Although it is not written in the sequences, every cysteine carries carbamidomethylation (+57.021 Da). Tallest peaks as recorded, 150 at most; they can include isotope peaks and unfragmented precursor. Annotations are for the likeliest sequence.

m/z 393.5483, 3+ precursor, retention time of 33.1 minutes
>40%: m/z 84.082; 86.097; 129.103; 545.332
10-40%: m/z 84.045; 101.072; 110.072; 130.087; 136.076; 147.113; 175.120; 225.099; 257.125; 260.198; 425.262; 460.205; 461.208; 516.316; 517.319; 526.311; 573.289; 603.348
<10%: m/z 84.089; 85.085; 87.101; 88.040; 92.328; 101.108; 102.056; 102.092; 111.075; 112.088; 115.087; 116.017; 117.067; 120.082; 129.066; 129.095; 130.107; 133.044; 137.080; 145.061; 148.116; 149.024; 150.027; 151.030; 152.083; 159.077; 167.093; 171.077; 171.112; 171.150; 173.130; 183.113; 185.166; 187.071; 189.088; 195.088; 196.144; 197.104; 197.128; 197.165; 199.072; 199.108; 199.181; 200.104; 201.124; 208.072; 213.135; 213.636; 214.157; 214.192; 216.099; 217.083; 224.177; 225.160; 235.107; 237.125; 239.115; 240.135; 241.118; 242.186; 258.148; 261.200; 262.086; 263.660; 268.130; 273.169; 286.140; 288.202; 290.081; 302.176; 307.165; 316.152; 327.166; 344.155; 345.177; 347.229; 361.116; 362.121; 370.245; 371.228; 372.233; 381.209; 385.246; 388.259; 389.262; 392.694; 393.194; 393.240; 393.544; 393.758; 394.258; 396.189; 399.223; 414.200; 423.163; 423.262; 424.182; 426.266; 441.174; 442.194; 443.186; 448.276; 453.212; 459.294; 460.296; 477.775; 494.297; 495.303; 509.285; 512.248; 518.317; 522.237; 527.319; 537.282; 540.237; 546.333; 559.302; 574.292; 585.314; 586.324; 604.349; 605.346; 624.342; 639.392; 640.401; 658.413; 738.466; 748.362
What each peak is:
84.05  immonium E-H2O
86.10  immonium L/I
87.10  immonium L/I iso1
102.06  immonium E
110.07  immonium H
111.08  immonium H iso1
112.09  immonium R-NH3
175.12  y1+
197.10  a2+
213.14  y3++
213.64  y3++ iso1
225.10  b2+
263.66  y4++
288.20  y2+
316.15  internal SEV
327.17  b6++
423.16  b4-H2O+
425.26  y3+
426.27  y3+ iso1
441.17  b4+
453.21  internal HSEV
477.78  y8++
509.29  y4-NH3+
512.25  a5+
522.24  b5-H2O+
526.31  y4+
527.32  y4+ iso1
540.24  b5+
639.39  y5+
640.40  y5+ iso1
738.47  y6+
Call: SHSEVITHLR (0.99)
Modified residues: none
Chemical formula: C50H83N17O16
Error: +2.3 ppm
Matched intensity: 25%
Backbone bonds with an ion: 7 of 9
Source protein: LETM1 domain-containing protein 1 (Letmd1, Q924L1)
Taxon: Mus musculus
Measured neutral mass: 1177.623 Da
Likely co-fragmented peptide: KESDLSGAQIK [z=3] - y1+ 147.11, y2+ 260.20, b3+ 345.18, y3+ 388.26, y4+ 459.29, b4+ 460.21, y5+ 516.32, b5+ 573.29, y6+ 603.35

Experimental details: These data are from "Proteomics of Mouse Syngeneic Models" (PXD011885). Organism of origin: Mus musculus. Ten commonly used mouse syngeneic tumor models were characterised by proteomics, alongside genomics and transcriptomics, to compare them with human tumors for immuno-oncology model selection. Cells grown in vitro and tumors grown in immunocompetent strain-matched mice were split into membrane-enriched and soluble fractions. These runs are membrane fractions, one per model. Conditions of this sample: strain: EL4; tumor type: T cell lymphoma; extract: membrane-enriched fraction. Proteins were cut into peptides with trypsin. Run on Q Exactive, fragmented with HCD.